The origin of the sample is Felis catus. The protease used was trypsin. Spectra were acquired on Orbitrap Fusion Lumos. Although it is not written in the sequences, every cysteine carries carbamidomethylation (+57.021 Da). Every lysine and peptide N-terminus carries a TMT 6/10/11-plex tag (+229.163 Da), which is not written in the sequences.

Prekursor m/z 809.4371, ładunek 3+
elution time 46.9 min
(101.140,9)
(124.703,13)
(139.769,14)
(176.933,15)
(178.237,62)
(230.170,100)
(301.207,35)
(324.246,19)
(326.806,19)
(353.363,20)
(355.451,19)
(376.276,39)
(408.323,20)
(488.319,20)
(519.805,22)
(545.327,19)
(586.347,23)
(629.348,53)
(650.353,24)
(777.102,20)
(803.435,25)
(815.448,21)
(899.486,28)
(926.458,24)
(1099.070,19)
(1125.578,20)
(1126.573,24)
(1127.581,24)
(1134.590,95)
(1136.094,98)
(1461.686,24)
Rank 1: AVNDQGKEVTEFCNK
Estimated confidence: 99%
Other contenders: none close
Modifications: only the fixed ones; Formula: C96[13C]12H175N24[15N]3O33S; Monoisotopic mass: 2425.2880 Da; Matched intensity: 44%; Cleavages seen: 8 of 14; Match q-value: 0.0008; Organism: Felis catus; Observed mass: 2425.289 Da; Residues whose order the peaks leave open: V2-D4, Q5-K7, V9-T10, C13-N14
Assignments:
m/z 230.170: cleaved tag
m/z 301.207: b1
m/z 376.276: y1
m/z 586.347: b7^2
m/z 629.348: b4
m/z 650.353: y3
m/z 803.435: precursor-H2O^3
m/z 815.448: b11^2
m/z 899.486: y11^2
m/z 926.458: y5
m/z 1126.573: y7
m/z 1127.581: y7 13C